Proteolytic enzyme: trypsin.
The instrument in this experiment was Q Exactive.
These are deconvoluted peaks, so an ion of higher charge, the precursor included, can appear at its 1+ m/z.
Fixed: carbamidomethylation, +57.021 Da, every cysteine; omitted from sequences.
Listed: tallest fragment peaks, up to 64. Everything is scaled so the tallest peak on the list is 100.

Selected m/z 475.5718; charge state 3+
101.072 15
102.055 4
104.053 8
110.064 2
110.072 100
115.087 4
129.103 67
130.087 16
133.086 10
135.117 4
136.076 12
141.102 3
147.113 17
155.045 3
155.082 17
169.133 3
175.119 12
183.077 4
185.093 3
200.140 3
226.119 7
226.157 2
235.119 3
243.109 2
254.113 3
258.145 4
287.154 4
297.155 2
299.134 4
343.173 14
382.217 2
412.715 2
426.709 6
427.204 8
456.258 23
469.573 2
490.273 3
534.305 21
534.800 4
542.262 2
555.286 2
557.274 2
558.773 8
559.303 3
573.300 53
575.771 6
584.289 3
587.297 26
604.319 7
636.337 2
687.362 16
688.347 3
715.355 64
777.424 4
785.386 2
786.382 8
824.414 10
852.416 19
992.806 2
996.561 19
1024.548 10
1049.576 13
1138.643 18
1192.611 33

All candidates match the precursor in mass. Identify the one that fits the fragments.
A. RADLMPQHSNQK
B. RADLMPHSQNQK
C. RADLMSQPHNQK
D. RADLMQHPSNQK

Best fit: D
Number of matched b and y ions: 5 for A, 5 for B, 5 for C and 10 for D.

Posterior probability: 99%
Fragment ions:
* 110.072 = immonium H
* 129.103 = y1-H2O
* 715.355 = b6
* 573.300 = y5
* 587.297 = b5
* 456.258 = b4
* 852.416 = b7
* 147.113 = y1
* 130.087 = y1-NH3
* 687.362 = a6
* 101.072 = immonium Q
* 343.173 = b3
* 104.053 = immonium M
* 575.771 = b10 2+
* 426.709 = b7 2+
* 299.134 = int(PSN)
* 287.154 = y5 2+
* 258.145 = y2-NH3
* 185.093 = int(PS)
* 235.119 = int(HP)
* 559.303 = a5
* 555.286 = y5-H2O
* 243.109 = int(NQ)
* 469.573 = parent-H2O 3+